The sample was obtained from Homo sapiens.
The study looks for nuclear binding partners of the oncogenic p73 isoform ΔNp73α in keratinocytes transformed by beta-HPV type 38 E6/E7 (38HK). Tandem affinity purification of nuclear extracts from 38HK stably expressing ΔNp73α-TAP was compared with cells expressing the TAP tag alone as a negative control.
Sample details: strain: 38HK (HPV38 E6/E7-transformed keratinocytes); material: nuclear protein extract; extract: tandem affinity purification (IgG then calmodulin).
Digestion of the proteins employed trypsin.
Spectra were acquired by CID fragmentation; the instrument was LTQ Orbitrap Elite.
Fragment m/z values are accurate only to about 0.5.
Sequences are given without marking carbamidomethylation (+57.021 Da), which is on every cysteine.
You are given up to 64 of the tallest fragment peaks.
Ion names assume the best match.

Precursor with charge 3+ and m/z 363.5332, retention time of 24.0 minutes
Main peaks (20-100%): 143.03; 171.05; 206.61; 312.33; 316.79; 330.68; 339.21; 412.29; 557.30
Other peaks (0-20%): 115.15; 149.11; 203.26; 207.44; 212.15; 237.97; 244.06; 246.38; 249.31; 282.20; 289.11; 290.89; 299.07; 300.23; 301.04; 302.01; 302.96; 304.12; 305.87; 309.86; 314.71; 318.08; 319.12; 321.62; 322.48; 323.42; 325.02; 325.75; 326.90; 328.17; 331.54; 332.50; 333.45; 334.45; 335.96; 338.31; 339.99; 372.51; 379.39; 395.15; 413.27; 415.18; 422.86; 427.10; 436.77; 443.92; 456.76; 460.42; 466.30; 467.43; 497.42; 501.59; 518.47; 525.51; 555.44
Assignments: {"244.06": "y2 +PK", "412.29": "y4 +PA", "206.61": "y4^2+", "312.33": "y6^2+ +PN", "395.15": "b4", "466.30": "b5 +A", "282.20": "b6^2+ +P", "339.21": "b7^2+ +N", "413.27": "y4 isotope"}
Proposed peptide: SVHAAPNPAPK [0.99]
Mods: none
Elemental formula: C48H77N15O14
Precursor error: +0.3 ppm
Bonds covered: 5 of 10
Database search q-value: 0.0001
Neutral mass: 1087.578 Da